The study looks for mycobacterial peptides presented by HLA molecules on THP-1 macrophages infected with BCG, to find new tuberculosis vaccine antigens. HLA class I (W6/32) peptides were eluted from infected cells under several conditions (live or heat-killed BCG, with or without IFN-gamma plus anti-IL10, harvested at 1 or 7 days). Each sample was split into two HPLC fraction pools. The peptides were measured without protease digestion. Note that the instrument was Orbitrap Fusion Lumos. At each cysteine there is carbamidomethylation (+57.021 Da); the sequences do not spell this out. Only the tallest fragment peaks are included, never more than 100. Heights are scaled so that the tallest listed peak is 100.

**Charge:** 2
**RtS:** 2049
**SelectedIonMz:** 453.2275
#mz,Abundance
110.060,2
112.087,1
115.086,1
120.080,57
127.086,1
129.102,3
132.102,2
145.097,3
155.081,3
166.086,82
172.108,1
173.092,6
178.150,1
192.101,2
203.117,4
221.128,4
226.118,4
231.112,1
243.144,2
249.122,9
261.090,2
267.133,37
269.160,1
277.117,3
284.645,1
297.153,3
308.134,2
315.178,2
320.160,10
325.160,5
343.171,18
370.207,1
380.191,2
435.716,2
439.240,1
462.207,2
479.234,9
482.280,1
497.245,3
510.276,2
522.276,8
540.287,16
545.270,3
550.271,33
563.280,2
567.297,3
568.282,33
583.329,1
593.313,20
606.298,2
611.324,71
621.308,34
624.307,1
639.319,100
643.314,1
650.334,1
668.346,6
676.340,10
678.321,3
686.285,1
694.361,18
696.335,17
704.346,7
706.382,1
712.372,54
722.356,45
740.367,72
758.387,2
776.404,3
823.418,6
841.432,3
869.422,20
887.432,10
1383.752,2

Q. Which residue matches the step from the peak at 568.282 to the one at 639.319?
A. The interval measures 71.037 and matches alanine (A), residue mass 71.037.

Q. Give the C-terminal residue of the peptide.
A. F, that is, phenylalanine.

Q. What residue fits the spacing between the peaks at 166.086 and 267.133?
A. Peak-to-peak difference 101.047; matches threonine (T), residue mass 101.048.

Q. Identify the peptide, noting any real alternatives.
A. EGRPGAATF
Chance of being right: 99%
Lower-ranked matches: none

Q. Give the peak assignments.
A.
* 112.087 = imm. R-NH3
* 120.080 = imm. F
* 127.086 = internal-PG-CO
* 145.097 = internal-AT-CO
* 155.081 = internal-PG
* 166.086 = y1
* 173.092 = internal-AT
* 226.118 = internal-PGA
* 249.122 = y2-H2O
* 267.133 = y2
* 284.645 = b6^2+
* 297.153 = internal-PGAA
* 315.178 = a3
* 320.160 = b7^2+
* 325.160 = b3-H2O
* 343.171 = b3
* 380.191 = y8-NH3^2+
* 479.234 = b5-H2O
* 497.245 = b5
* 540.287 = a6
* 545.270 = y6-H2O
* 550.271 = b6-H2O
* 563.280 = y6
* 568.282 = b6
* 611.324 = a7
* 621.308 = b7-H2O
* 639.319 = b7
* 712.372 = a8
* 722.356 = b8-H2O
* 740.367 = b8
* 758.387 = y8-H2O
* 776.404 = y8